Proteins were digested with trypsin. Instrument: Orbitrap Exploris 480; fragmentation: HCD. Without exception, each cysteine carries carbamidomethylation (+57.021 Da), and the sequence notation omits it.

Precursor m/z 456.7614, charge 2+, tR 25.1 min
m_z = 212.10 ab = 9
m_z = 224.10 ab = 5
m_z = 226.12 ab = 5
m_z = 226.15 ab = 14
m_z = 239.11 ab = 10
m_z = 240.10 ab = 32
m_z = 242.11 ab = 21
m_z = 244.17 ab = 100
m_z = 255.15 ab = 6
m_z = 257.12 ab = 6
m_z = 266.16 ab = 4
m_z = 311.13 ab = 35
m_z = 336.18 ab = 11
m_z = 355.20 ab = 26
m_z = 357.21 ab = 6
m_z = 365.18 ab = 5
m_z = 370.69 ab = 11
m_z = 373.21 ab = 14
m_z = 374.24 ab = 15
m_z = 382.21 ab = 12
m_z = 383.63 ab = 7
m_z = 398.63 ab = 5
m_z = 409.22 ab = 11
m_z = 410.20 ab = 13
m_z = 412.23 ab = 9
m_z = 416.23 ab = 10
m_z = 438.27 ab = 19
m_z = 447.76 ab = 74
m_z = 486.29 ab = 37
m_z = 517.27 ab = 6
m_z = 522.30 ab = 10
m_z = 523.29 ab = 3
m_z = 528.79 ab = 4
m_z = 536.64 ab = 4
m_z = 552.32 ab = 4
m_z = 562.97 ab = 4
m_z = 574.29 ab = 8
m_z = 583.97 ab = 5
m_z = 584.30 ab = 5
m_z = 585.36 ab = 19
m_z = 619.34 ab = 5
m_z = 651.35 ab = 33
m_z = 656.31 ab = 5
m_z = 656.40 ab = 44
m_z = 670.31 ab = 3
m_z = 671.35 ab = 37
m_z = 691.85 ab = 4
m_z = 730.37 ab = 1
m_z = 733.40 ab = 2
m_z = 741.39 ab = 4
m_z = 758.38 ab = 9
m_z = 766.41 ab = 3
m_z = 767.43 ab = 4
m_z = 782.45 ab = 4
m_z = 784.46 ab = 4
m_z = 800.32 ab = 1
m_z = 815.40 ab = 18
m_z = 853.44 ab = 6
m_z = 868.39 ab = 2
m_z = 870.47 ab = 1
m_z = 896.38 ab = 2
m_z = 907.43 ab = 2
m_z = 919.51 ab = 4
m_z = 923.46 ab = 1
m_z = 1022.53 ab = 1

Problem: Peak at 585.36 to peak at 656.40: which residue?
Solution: Delta = 71.04; match: alanine (A) (residue mass 71.04).

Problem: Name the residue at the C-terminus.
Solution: That is lysine (K).

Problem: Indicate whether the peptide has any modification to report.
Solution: The answer is no.

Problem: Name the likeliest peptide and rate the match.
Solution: QQAVIEPK - firm, 99%

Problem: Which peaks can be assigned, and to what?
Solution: 226.15 y(2)-H2O; 239.11 b(2)-H2O; 240.10 b(2)-NH3; 244.17 y(2); 257.12 b(2); 311.13 b(3)-NH3; 355.20 y(3)-H2O; 373.21 y(3); 409.22 b(4)-H2O; 410.20 b(4)-NH3; 447.76 prec-H2O++; 486.29 y(4); 522.30 b(5)-H2O; 523.29 b(5)-NH3; 585.36 y(5); 651.35 b(6)-H2O; 656.40 y(6); 766.41 b(7); 767.43 y(7)-NH3; 784.46 y(7)

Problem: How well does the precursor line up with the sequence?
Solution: Computed m/z 456.7611, giving +0.7 ppm error.

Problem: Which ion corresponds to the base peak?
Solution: Peak at m/z 244.17, assigned y(2): the last 2 residues (PK), charge 1+.

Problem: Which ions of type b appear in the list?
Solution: b2 and b7.

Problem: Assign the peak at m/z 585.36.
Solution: That peak, m/z 585.36, is y(5): the last 5 residues (VIEPK), charge 1+.